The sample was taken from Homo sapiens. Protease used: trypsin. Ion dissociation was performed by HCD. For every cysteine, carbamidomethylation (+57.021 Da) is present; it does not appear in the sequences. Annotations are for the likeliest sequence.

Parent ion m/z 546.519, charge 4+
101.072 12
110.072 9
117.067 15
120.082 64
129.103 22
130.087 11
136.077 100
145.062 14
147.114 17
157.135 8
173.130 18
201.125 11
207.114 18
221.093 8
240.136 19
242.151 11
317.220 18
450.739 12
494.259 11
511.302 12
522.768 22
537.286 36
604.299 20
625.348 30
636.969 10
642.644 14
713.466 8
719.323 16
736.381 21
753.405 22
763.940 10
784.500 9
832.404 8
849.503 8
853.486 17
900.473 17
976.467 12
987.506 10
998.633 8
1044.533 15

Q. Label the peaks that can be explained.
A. y1 = 147.114, y3 = 317.220, y5 = 511.302, y6 = 625.348, y7 = 753.405, y8 = 900.473, y8^2 = 450.739, y9 = 987.506, y9^2 = 494.259, y10 = 1044.533, y10^2 = 522.768, y11^2 = 604.299, y18^3 = 642.644, b2 = 145.062, b10 = 976.467, y1-18 = 129.103, y1-17 = 130.087, y7-17 = 736.381, b3-18 = 240.136, a2 = 117.067, int. SL-28 = 173.130, int. SL = 201.125, int. YG = 221.093, Q immonium = 101.072, H immonium = 110.072, F immonium = 120.082, Y immonium = 136.077

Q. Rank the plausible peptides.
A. GSLSTDKDTAYGSFQNGHGIK, 0.99

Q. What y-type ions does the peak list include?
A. y1, y3, y5, y6, y7, y8, y9, y10, y11 and y18.